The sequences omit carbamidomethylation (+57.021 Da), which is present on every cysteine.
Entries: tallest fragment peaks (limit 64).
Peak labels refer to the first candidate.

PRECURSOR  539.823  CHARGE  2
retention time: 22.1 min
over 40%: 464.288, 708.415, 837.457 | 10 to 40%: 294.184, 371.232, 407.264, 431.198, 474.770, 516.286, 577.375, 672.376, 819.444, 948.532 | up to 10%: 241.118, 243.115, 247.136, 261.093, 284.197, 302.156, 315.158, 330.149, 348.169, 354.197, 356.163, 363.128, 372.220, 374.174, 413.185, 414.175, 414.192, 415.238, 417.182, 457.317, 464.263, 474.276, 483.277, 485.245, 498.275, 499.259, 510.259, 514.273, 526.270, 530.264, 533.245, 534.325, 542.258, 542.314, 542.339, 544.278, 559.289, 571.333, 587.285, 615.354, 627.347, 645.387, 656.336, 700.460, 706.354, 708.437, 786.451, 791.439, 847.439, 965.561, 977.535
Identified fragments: 294.184 y2 +FK, 407.264 y3 +L, 464.288 y4 +G, 577.375 y5 +L, 708.415 y6 +M, 837.457 y7 +E, 965.561 y8 +K, 483.277 y8 2+, 371.232 b3 +LKE, 615.354 b5 +ML, 672.376 b6 +G, 819.444 y7-H2O, 948.532 y8-NH3, 474.276 y8-H2O 2+, 474.770 y8-NH3 2+, 354.197 b3-NH3, 485.245 b4-NH3, 261.093 int. EM, 284.197 int. LGL, 302.156 int. MLG, 356.163 int. EML-H2O, 374.174 int. EML, 415.238 int. MLGL, 431.198 int. EMLG
Peptide call: LKEMLGLFK - almost certain
Molecular formula: C51H87N11O12S
Monoisotopic mass: 1077.6256 Da
Explained intensity: 69%
Bonds covered: 7 of 8
Precursor neutral mass: 1077.631 Da

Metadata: Proteolysis was carried out with trypsin. Instrument used: timsTOF Pro.